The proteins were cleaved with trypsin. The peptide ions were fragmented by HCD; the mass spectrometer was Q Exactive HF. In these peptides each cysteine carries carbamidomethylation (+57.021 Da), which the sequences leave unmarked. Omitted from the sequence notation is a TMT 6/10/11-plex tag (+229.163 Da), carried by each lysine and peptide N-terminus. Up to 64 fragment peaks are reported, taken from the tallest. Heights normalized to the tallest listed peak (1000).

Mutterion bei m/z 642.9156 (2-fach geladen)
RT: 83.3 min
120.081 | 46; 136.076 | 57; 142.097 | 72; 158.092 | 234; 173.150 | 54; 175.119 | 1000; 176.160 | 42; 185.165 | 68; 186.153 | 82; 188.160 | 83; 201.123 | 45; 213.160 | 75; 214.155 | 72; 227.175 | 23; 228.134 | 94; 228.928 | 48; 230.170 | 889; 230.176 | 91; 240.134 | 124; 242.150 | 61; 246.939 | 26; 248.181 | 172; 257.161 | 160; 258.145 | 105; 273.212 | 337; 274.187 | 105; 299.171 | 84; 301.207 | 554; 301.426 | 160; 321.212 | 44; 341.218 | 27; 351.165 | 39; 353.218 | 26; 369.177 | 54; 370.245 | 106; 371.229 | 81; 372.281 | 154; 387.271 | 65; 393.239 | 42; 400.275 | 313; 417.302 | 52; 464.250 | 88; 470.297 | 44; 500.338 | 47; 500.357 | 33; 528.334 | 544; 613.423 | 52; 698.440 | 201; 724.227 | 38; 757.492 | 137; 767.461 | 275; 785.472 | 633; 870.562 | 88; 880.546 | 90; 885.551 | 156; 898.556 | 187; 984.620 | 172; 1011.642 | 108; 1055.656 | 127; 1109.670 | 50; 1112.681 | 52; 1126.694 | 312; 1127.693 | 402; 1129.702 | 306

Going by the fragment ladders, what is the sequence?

The precursor sits at m/z 642.9156 with charge 2+, so the neutral mass is 1283.817 Da.

y ladder as read from the C-terminus, with water plus a proton (19.018) as the base:
y1 175.119: +156.101 = R
y2 274.187: +99.068 = V
y3 387.271: +113.084 = L/I
y4 500.357: +113.086 = L/I
y(n) 757.492: +257.135 = a gap that could be A + W, or R + T
y(n) 885.551: +128.059 = Q
y(n) 984.620: +99.069 = V
End of the y ladder to MH+: 300.20 = A with the terminal +229.16

Beginning at a proton (1.007), read the b ions from the N-terminus:
b1 301.207: +300.200 = A with the terminal +229.16
b2 400.275: +99.068 = V
b3 528.334: +128.059 = Q
b5 698.440: +170.106 = a gap that could be A + V, or G + L/I
b6 785.472: +87.032 = S
b7 898.556: +113.084 = L/I
b8 1011.642: +113.086 = L/I
Beyond the last b ion, up to the whole peptide (MH+, less water): 255.17 = a gap that could be R + V

These singly charged ions give only part of the sequence: AVQ[gap 170.106]SLLVR. L is written for L/I.

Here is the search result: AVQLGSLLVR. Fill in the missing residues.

LG accounts for the 170.106 gap (calc. 170.106).
Calculated mass 1283.813 Da; observed 1283.817 Da.

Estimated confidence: very high
Fragment matches:
- 158.092: y1-NH3
- 175.119: y1
- 185.165: int LV-CO
- 201.123: int SL
- 213.160: int LV
- 214.155: int QL-CO
- 227.175: int LL
- 228.134: int VQ
- 230.170: whole tag
- 240.134: int LGS-H2O
- 242.150: int QL
- 257.161: y2-NH3
- 258.145: int LGS
- 273.212: a1
- 274.187: y2
- 299.171: int QLG
- 301.207: b1
- 341.218: int VQL
- 370.245: y3-NH3
- 371.229: int LGSL
- 372.281: a2
- 387.271: y3
- 400.275: b2
- 500.338: a3
- 500.357: y4
- 528.334: b3
- 698.440: b5
- 757.492: y7
- 767.461: b6-H2O
- 785.472: b6
- 870.562: a7
- 880.546: b7-H2O
- 885.551: y8
- 898.556: b7
- 984.620: y9
- 1011.642: b8